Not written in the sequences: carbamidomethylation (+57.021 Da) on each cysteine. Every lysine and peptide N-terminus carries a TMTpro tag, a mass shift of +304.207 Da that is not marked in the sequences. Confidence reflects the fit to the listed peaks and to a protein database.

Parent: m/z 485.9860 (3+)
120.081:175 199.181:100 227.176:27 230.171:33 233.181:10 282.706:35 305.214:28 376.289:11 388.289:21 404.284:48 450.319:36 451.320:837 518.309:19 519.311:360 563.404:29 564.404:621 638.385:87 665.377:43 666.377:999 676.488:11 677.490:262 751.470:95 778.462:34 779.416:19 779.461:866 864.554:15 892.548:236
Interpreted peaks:
451.320  y1
564.404  y2
282.706  y2^2+
677.490  y3
404.284  b1
519.311  b2
666.377  b3
779.461  b4
892.548  b5
376.289  a1
638.385  a3
751.470  a4
864.554  a5
199.181  internal IL-CO
227.176  internal IL
120.081  F immonium
305.214  tag ion
Leading candidate: VDFILLK (confidence 0.98)
Elemental formula: C58[13C]14H120N10[15N]4O16
Calculated monoisotopic mass: 1454.9358 Da
Cleavages seen: 6 of 6
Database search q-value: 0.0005

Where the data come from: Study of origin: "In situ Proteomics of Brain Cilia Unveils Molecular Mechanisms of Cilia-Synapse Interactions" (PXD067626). The sample analysed here came from Mus musculus. Sample conditions: extract: streptavidin-enriched biotinylated proteins; fraction: fraction 10. Digestion of the proteins employed trypsin. Fragmentation technique: HCD.